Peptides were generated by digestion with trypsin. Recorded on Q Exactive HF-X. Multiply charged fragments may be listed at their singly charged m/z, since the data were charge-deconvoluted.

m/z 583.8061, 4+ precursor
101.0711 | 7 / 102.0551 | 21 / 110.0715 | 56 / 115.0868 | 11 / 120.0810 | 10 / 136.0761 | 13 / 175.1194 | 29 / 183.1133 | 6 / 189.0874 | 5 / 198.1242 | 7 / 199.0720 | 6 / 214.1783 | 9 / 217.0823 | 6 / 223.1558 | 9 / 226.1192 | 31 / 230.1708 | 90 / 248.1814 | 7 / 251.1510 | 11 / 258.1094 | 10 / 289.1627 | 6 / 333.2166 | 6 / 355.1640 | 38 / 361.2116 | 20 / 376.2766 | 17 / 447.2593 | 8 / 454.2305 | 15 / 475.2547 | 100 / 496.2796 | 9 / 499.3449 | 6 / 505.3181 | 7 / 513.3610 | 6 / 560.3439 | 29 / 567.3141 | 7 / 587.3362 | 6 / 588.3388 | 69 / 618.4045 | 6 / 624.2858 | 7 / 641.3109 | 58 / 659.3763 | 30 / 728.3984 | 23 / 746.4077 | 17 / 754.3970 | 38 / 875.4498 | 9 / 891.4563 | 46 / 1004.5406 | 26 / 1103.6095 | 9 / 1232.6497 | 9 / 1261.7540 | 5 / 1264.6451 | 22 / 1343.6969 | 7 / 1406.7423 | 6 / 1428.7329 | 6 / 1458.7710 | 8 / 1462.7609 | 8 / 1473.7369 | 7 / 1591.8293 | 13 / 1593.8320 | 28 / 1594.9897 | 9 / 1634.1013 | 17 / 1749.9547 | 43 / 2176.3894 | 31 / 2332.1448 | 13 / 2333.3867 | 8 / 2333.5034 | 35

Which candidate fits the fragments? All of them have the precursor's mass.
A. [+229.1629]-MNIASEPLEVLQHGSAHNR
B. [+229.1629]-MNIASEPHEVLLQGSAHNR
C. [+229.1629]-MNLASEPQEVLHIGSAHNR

Answer: C, [+229.1629]-MNLASEPQEVLHIGSAHNR.

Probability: 0.99
Peak assignments: 475.2547 = b2 | 230.1708 = whole tag | 588.3388 = b3 | 641.3109 = y6 | 110.0715 = Imm-H | 891.4563 = y8 | 355.1640 = internal-EPQ | 754.3970 = y7 | 226.1192 = internal-PQ | 659.3763 = b4 | 175.1194 = y1 | 560.3439 = a3 | 1004.5406 = y9 | 728.3984 = b5-H2O | 102.0551 = Imm-E | 361.2116 = b1 | 746.4077 = b5 | 454.2305 = internal-PQEV | 251.1510 = internal-LH | 258.1094 = internal-QE | 1232.6497 = y11 | 1103.6095 = y10 | 223.1558 = internal-LH-CO | 875.4498 = b6 | 447.2593 = a2 | 624.2858 = y6-NH3 | 198.1242 = internal-PQ-CO | 101.0711 = Imm-Q | 567.3141 = internal-PQEVL | 289.1627 = y2 | 199.0720 = internal-SE-H2O | 217.0823 = internal-SE | 333.2166 = a1 | 189.0874 = internal-SE-CO